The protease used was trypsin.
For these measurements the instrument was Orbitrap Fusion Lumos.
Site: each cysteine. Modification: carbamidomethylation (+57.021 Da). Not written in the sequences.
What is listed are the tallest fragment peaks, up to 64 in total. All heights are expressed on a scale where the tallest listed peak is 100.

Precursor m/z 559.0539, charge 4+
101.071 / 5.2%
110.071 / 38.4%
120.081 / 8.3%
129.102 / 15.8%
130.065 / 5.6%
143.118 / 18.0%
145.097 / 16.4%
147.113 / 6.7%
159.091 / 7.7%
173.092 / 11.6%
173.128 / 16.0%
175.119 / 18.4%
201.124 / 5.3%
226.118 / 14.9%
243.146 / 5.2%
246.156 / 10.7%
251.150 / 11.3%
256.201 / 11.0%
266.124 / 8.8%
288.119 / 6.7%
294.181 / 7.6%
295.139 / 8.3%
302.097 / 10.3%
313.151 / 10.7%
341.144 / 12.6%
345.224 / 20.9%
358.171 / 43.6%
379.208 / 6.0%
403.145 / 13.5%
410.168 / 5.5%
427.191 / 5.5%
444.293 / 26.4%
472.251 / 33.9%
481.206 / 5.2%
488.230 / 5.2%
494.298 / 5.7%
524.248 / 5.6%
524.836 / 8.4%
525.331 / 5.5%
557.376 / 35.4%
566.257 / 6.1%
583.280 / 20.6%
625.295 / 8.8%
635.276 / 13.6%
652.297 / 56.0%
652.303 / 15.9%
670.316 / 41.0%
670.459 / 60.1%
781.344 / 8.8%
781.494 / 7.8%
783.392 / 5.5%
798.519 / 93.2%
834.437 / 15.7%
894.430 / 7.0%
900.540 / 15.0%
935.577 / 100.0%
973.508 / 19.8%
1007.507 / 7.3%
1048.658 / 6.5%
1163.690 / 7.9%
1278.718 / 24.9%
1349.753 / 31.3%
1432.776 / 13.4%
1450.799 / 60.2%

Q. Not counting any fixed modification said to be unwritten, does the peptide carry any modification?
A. Modifications to report: none.

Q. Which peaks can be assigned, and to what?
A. 175.12 y1, 246.16 y2, 345.22 y3, 444.29 y4, 557.38 y5, 670.46 y6, 798.52 y7, 935.58 y8, 1048.66 y9, 524.84 y9^2, 1163.69 y10, 1278.72 y11, 1349.75 y12, 1450.80 y13, 243.15 b2, 358.17 b3, 583.28 b5, 670.32 b6, 783.39 b7, 781.49 y7-NH3, 226.12 b2-NH3, 341.14 b3-NH3, 566.26 b5-NH3, 652.30 b6-H2O, 145.10 int(TA-CO), 173.09 int(TA), 173.13 int(SI-CO), 201.12 int(SI), 251.15 int(LH), 266.12 int(HQ), 288.12 int(TAD), 295.14 int(PQS-H2O), 302.10 int(ADD), 313.15 int(PQS), 379.21 int(LHQ), 403.15 int(TADD), 481.21 int(DDLH), 101.07 immonium Q, 110.07 immonium H

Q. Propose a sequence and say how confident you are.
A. KNDPQSITADDLHQLLVVAR - near certain, 99%

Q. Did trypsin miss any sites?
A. Missed cleavage count: 1; located after K1.

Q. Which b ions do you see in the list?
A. b2, b3, b5, b6 and b7.